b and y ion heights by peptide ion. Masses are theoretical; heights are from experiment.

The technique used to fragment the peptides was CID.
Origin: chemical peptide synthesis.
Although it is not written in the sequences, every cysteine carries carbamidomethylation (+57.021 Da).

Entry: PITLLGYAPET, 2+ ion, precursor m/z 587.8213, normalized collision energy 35
    211.144 [1] = b2
    249.108 [1] = y2
    312.192 [1] = b3
    346.161 [37] = y3
    417.198 [81] = y4
    425.276 [2] = b4
    538.360 [18] = b5
    595.381 [2] = b6
    637.283 [16] = y6
    750.367 [3] = y7
    758.445 [100] = b7
    829.482 [51] = b8
    863.451 [1] = y8
    926.535 [1] = b9
    964.499 [1] = y9
    1055.577 [9] = b10
    1077.583 [1] = y10

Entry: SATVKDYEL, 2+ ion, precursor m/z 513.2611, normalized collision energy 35
    159.076 [6] = b2
    244.147 [1] = b5(2+)
    260.124 [6] = b3
    261.145 [5] = y2
    334.169 [1] = y5(2+)
    359.193 [6] = b4
    383.193 [1] = b7(2+)
    434.227 [26] = y7(2+)
    447.714 [33] = b8(2+)
    469.745 [3] = y8(2+)
    487.287 [3] = b5
    539.235 [3] = y4
    602.314 [2] = b6
    667.330 [21] = y5
    765.378 [13] = b7
    766.398 [19] = y6
    867.446 [39] = y7
    894.420 [100] = b8
    938.483 [1] = y8

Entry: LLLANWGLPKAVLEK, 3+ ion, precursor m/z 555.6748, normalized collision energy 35
    227.175 [10] = b2
    276.155 [1] = y2
    280.176 [1] = y5(2+)
    340.259 [2] = b3
    389.239 [1] = y3
    392.750 [1] = y7(2+)
    411.297 [1] = b4
    449.292 [2] = y8(2+)
    477.803 [1] = y9(2+)
    488.308 [1] = y4
    525.340 [1] = b5
    553.840 [1] = b10(2+)
    570.842 [1] = y10(2+)
    589.358 [1] = b11(2+)
    627.864 [6] = y11(2+)
    663.382 [20] = y12(2+)
    687.440 [1] = y6
    695.434 [1] = b13(2+)
    711.419 [3] = b6
    719.924 [100] = y13(2+)
    759.956 [1] = b14(2+)
    768.440 [1] = b7
    776.466 [5] = y14(2+)
    784.493 [1] = y7
    881.524 [1] = b8
    897.577 [1] = y8
    954.598 [1] = y9

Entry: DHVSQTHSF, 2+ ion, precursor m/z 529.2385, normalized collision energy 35
    166.086 [3] = y1
    246.116 [1] = y4(2+)
    253.093 [100] = b2
    253.118 [100] = y2
    284.130 [1] = b5(2+)
    352.162 [61] = b3
    353.661 [1] = y6(2+)
    390.177 [7] = y3
    403.183 [30] = b7(2+)
    403.196 [30] = y7(2+)
    439.194 [7] = b4
    446.699 [68] = b8(2+)
    471.725 [38] = y8(2+)
    491.225 [11] = y4
    567.252 [5] = b5
    619.283 [6] = y5
    668.300 [6] = b6
    706.315 [79] = y6
    805.359 [82] = b7
    805.384 [82] = y7
    892.391 [1] = b8

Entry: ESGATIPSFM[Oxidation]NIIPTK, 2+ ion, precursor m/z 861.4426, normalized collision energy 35
    248.160 [1] = y2
    274.103 [1] = b3
    345.140 [11] = b4
    345.213 [11] = y3
    446.188 [1] = b5
    458.297 [3] = y4
    490.268 [1] = y8(2+)
    533.784 [1] = y9(2+)
    559.272 [9] = b6
    571.381 [1] = y5
    582.310 [3] = y10(2+)
    638.852 [1] = y11(2+)
    656.325 [1] = b7
    685.424 [1] = y6
    689.376 [1] = y12(2+)
    724.895 [1] = y13(2+)
    743.357 [1] = b8
    753.405 [1] = y14(2+)
    796.921 [1] = y15(2+)
    832.460 [2] = y7
    890.425 [1] = b9
    979.528 [1] = y8
    1037.461 [1] = b10
    1066.560 [2] = y9
    1151.504 [1] = b11
    1163.613 [100] = y10
    1264.588 [2] = b12
    1276.697 [4] = y11
    1377.672 [14] = b13
    1377.745 [14] = y12
    1448.782 [1] = y13
    1474.725 [1] = b14
    1575.772 [1] = b15
    1592.835 [1] = y15

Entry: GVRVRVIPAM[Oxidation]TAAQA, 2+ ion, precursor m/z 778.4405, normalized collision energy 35
    289.151 [3] = y3
    313.198 [5] = b3
    360.188 [1] = y4
    412.267 [18] = b4
    439.290 [2] = b8(2+)
    461.235 [8] = y5
    474.809 [4] = b9(2+)
    548.326 [4] = b10(2+)
    568.368 [9] = b5
    572.811 [13] = y11(2+)
    598.850 [7] = b11(2+)
    608.271 [8] = y6
    622.345 [3] = y12(2+)
    634.369 [9] = b12(2+)
    667.436 [6] = b6
    669.887 [24] = b13(2+)
    679.308 [13] = y7
    700.396 [7] = y13(2+)
    733.917 [100] = b14(2+)
    780.520 [1] = b7
    877.573 [2] = b8
    889.445 [5] = y9
    948.610 [3] = b9
    988.513 [8] = y10
    1095.646 [1] = b10
    1144.614 [5] = y11
    1196.693 [1] = b11
    1243.683 [6] = y12
    1267.730 [1] = b12
    1338.767 [3] = b13

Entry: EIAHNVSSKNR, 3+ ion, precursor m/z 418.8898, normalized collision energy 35
    145.085 [1] = y2(2+)
    175.119 [65] = y1
    209.132 [2] = y3(2+)
    226.119 [3] = b4(2+)
    243.134 [4] = b2
    283.140 [8] = b5(2+)
    289.162 [27] = y2
    296.164 [11] = y5(2+)
    314.171 [22] = b3
    332.674 [21] = b6(2+)
    376.190 [15] = b7(2+)
    402.720 [23] = y7(2+)
    417.257 [1] = y3
    451.230 [5] = b4
    471.249 [10] = y8(2+)
    504.289 [4] = y4
    506.768 [8] = y9(2+)
    540.775 [100] = b10(2+)
    563.310 [11] = y10(2+)
    565.273 [3] = b5
    591.321 [15] = y5
    664.341 [1] = b6
    690.389 [1] = y6
    751.373 [1] = b7
    804.432 [1] = y7
    838.405 [1] = b8

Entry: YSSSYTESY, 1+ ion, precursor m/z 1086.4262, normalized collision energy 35
    338.135 [2] = b3
    398.156 [2] = y3
    425.167 [6] = b4
    499.203 [21] = y4
    588.230 [28] = b5
    662.267 [21] = y5
    689.278 [26] = b6
    749.299 [15] = y6
    818.320 [100] = b7
    836.331 [23] = y7
    905.352 [73] = b8
    923.363 [7] = y8